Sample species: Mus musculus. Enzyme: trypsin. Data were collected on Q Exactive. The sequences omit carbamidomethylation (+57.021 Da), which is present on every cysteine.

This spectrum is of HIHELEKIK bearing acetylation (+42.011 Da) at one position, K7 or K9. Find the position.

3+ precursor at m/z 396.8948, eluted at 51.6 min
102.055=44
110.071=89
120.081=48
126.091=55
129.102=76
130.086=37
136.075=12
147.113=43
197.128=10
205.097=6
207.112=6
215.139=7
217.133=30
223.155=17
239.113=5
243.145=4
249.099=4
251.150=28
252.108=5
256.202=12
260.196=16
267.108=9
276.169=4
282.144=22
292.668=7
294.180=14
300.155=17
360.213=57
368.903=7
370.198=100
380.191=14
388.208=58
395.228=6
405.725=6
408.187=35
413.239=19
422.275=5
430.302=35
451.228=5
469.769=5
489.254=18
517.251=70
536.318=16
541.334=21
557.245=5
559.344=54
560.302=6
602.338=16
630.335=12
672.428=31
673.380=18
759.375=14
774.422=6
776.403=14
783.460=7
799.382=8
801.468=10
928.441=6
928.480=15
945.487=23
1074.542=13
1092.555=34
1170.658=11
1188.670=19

What is seen for y(1) at 147.113 and y(2) at 260.196 fits K7 and does not fit K9. The site of modification is K7; the peptide is HIHELEK(ac)IK.

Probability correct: 0.99
Explained peaks:
* 370.198 = b(3)-H2O
* 110.071 = H immonium
* 129.102 = y(1)-H2O
* 517.251 = b(4)
* 388.208 = b(3)
* 360.213 = a(3)
* 126.091 = K(ac)-NH3 immonium
* 559.344 = y(4)
* 102.055 = E immonium
* 147.113 = y(1)
* 130.086 = y(1)-NH3
* 430.302 = y(3)
* 672.428 = y(5)
* 251.150 = b(2)
* 282.144 = EK(ac)-H2O internal
* 541.334 = y(4)-H2O
* 1188.670 = prec
* 413.239 = LEK(ac) internal
* 489.254 = a(4)
* 300.155 = EK(ac) internal
* 223.155 = a(2)
* 602.338 = a(5)
* 260.196 = y(2)
* 380.191 = b(6)++
* 759.375 = b(6)
* 630.335 = b(5)
* 801.468 = y(6)
* 267.108 = HE internal
* 783.460 = y(6)-H2O
* 395.228 = LEK(ac)-H2O internal
* 469.769 = y(7)++
* 239.113 = HE-CO internal
* 249.099 = HE-H2O internal